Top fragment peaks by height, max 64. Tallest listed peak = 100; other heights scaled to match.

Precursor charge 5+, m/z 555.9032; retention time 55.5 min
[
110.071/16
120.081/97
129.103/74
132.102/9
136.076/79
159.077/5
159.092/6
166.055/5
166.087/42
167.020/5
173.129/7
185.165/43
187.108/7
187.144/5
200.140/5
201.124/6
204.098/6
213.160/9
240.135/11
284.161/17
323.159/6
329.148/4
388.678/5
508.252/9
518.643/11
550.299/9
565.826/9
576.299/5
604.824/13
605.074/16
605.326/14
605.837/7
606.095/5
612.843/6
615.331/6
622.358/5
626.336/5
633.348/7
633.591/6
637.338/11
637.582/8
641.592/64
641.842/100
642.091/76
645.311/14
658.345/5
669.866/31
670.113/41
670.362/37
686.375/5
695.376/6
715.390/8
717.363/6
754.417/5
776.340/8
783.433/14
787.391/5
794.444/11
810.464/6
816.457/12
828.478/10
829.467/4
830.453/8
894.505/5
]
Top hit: VIFINTRRKVDWLTEKMHARDF
Conf.: possible, 45%
Next best: VIFLNTRRKVDWLTEKMHARDF (possible, 45%)
The I/L forms fit the peaks equally well.
Labelled peaks for the leading candidate:
[
110.071/16 (Imm-H)
120.081/97 (Imm-F)
129.103/74 (?)
132.102/9 (?)
136.076/79 (?)
159.077/5 (?)
159.092/6 (Imm-W)
166.055/5 (?)
166.087/42 (y1)
167.020/5 (?)
173.129/7 (?)
185.165/43 (a2)
187.108/7 (?)
187.144/5 (?)
200.140/5 (?)
201.124/6 (?)
204.098/6 (?)
213.160/9 (b2)
240.135/11 (?)
284.161/17 (?)
323.159/6 (y5++)
329.148/4 (?)
388.678/5 (y6++)
508.252/9 (y4)
518.643/11 (?)
550.299/9 (?)
565.826/9 (?)
576.299/5 (?)
604.824/13 (?)
605.074/16 (?)
605.326/14 (?)
605.837/7 (?)
606.095/5 (?)
612.843/6 (?)
615.331/6 (?)
622.358/5 (?)
626.336/5 (?)
633.348/7 (?)
633.591/6 (?)
637.338/11 (?)
637.582/8 (?)
641.592/64 (?)
641.842/100 (?)
642.091/76 (?)
645.311/14 (y5)
658.345/5 (?)
669.866/31 (?)
670.113/41 (?)
670.362/37 (?)
686.375/5 (?)
695.376/6 (?)
715.390/8 (?)
717.363/6 (?)
754.417/5 (?)
776.340/8 (?)
783.433/14 (?)
787.391/5 (?)
794.444/11 (?)
810.464/6 (?)
816.457/12 (?)
828.478/10 (?)
829.467/4 (?)
830.453/8 (?)
894.505/5 (?)
]

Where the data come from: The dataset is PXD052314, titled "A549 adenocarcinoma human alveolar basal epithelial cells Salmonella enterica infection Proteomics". The study covers Escherichia coli and Homo sapiens. Sample details: strain: A549; material: cells. There was no protease digestion in this experiment. Setup: Orbitrap Exploris 480, HCD.